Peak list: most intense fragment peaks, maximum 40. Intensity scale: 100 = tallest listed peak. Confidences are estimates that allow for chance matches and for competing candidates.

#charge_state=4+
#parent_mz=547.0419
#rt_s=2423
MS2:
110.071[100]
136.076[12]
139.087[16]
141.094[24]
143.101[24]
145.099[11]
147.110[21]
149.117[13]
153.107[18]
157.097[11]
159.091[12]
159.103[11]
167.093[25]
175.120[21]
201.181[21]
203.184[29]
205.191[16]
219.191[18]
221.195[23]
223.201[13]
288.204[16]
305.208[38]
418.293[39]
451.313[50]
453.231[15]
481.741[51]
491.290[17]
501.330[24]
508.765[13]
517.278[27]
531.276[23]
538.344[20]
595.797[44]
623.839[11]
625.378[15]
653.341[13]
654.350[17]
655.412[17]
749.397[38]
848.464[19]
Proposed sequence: (+304.21)-WYHNGVELQESSK(+304.21) - 99%
Mods: an iTRAQ 8-plex tag on the N-terminus and an iTRAQ 8-plex tag on K13 | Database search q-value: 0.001 | Residues the ladder does not order: H3-N4, L8-E10
Assigned peaks:
mz,ion
451.313,y1
538.344,y2
625.378,y3
491.290,b1
654.350,b2
453.231,b4(2+)
481.741,b5(2+)
531.276,b6(2+)
595.797,b7(2+)
110.071,Imm-H
136.076,Imm-Y
159.091,Imm-W

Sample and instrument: Sample origin: Sus scrofa domesticus. Enzyme used for proteolysis: trypsin. Mass spectrometer Orbitrap Fusion, fragmentation HCD.